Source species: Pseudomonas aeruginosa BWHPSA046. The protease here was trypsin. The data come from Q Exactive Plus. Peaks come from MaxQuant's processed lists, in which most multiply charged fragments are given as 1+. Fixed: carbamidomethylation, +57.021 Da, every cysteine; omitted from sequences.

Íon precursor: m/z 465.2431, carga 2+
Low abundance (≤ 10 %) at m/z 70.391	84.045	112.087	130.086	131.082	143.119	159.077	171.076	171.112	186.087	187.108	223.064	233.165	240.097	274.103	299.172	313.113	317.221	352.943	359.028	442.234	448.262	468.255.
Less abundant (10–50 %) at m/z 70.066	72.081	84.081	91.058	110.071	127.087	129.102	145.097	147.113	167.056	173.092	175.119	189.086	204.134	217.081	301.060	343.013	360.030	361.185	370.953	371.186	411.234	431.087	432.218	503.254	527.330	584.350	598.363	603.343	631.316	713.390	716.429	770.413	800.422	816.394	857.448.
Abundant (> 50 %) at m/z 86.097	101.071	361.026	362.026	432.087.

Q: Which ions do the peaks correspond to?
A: {"175.119": "y1", "361.185": "y3", "432.218": "y4", "503.254": "y5", "631.316": "y6", "816.394": "y8", "171.112": "b2", "299.172": "b3", "371.186": "y7-H2O++", "143.119": "a2", "84.045": "Imm-E-H2O", "86.097": "Imm-L/I", "101.071": "Imm-Q", "112.087": "Imm-R-NH3"}

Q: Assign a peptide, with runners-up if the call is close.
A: {"LGQQAAGER": "high, 99%"}

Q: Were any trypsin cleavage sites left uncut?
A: No site was missed.

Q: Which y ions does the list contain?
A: y1, y3, y4, y5, y6 and y8.

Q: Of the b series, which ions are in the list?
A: b2 and b3.

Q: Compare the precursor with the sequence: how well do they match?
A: The theoretical value, m/z 465.2436, yields a relative error of -1.1 ppm.